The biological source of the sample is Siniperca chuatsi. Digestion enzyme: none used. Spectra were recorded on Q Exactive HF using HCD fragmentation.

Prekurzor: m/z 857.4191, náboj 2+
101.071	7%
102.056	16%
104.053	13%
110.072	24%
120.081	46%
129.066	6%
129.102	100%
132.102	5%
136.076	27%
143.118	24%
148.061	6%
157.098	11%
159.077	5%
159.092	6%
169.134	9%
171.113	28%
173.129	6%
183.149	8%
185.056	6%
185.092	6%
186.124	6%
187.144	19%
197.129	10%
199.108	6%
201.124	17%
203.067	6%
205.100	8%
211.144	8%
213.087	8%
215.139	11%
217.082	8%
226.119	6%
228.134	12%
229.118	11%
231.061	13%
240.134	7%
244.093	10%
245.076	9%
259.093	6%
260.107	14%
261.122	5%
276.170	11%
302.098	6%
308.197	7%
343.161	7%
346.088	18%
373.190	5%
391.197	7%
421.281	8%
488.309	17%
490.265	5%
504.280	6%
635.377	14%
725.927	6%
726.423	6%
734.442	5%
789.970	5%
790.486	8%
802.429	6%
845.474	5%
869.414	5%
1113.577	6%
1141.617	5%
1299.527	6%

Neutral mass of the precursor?
It comes to 1712.824 Da, via (m/z − 1.00728) × 2.

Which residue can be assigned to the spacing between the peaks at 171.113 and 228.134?
Delta = 57.021; match: glycine (G) (residue mass 57.021).

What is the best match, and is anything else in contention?
1. VAGDEESYEVFKDLL - 0.99

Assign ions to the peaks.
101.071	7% [?]
102.056	16% [Imm-E]
104.053	13% [?]
110.072	24% [?]
120.081	46% [Imm-F]
129.066	6% [?]
129.102	100% [?]
132.102	5% [y1+]
136.076	27% [Imm-Y]
143.118	24% [a2+]
148.061	6% [?]
157.098	11% [?]
159.077	5% [?]
159.092	6% [?]
169.134	9% [?]
171.113	28% [b2+]
173.129	6% [?]
183.149	8% [?]
185.056	6% [?]
185.092	6% [?]
186.124	6% [?]
187.144	19% [?]
197.129	10% [?]
199.108	6% [?]
201.124	17% [?]
203.067	6% [?]
205.100	8% [?]
211.144	8% [?]
213.087	8% [?]
215.139	11% [?]
217.082	8% [?]
226.119	6% [?]
228.134	12% [b3+]
229.118	11% [?]
231.061	13% [?]
240.134	7% [?]
244.093	10% [internal-AGD]
245.076	9% [?]
259.093	6% [?]
260.107	14% [?]
261.122	5% [?]
276.170	11% [?]
302.098	6% [internal-GDE]
308.197	7% [?]
343.161	7% [b4+]
346.088	18% [?]
373.190	5% [?]
391.197	7% [internal-FKD]
421.281	8% [?]
488.309	17% [y4+]
490.265	5% [internal-VFKD]
504.280	6% [internal-EVFK]
635.377	14% [y5+]
725.927	6% [?]
726.423	6% [?]
734.442	5% [y6+]
789.970	5% [?]
790.486	8% [?]
802.429	6% [?]
845.474	5% [y7-H2O+]
869.414	5% [?]
1113.577	6% [y9+]
1141.617	5% [?]
1299.527	6% [?]

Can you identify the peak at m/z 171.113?
It is b2+ at m/z 171.113: the first 2 residues (VA), charge 1+.

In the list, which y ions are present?
y1, y4, y5, y6 and y9.

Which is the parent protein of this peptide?
creatine kinase (C7ASM1), residues 75 to 89.